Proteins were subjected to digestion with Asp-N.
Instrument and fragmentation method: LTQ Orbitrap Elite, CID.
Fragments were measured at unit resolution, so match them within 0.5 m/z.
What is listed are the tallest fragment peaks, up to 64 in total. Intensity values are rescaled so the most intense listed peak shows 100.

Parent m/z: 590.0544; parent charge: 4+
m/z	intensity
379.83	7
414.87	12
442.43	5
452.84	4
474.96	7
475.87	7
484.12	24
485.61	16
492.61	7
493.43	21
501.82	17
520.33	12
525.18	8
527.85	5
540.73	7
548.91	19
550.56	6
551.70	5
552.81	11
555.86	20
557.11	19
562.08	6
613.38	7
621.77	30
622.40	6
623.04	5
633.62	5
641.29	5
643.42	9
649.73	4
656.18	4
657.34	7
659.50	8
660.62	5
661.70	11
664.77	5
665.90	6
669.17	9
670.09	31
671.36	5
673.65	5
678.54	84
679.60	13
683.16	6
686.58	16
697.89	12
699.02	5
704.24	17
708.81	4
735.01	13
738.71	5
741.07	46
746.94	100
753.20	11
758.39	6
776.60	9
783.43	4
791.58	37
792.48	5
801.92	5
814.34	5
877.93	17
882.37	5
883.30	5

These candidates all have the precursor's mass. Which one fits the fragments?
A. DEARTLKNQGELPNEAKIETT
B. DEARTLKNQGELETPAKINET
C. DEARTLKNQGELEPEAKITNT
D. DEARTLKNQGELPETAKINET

Best fit: D

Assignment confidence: 99%
Matched peaks: 501.82 [y9++], 621.77 [b11++], 678.54 [b12++], 746.94 [b20+++], 776.60 [y7], 791.58 [b14++], 814.34 [b7], 877.93 [b16++]